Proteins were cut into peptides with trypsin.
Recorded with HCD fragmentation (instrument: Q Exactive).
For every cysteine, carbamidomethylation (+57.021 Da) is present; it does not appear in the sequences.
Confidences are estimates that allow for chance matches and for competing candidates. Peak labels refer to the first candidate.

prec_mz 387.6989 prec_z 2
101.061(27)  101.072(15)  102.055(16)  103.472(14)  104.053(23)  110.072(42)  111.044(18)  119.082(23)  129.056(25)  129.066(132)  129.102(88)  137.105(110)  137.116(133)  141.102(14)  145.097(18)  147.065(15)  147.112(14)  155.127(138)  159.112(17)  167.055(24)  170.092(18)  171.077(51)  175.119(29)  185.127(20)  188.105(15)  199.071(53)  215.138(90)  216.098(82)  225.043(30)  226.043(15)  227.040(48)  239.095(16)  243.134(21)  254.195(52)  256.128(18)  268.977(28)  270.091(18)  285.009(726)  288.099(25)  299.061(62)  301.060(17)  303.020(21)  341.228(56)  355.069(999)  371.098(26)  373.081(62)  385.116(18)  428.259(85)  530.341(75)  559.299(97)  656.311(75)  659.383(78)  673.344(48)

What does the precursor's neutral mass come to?
Computed: 773.383 Da. Method: (m/z − 1.00728) × 2.

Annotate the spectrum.
immonium M: 104.053
y1-H2O: 137.116
y1: 155.127
a2: 188.105
b2-NH3: 199.071
b2: 216.098
y2: 254.195
y3: 341.228
y4: 428.259
y5: 559.299
y6-NH3: 656.311
y6: 673.344

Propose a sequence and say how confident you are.
- TNMSSVK[+8.0142]: 0.99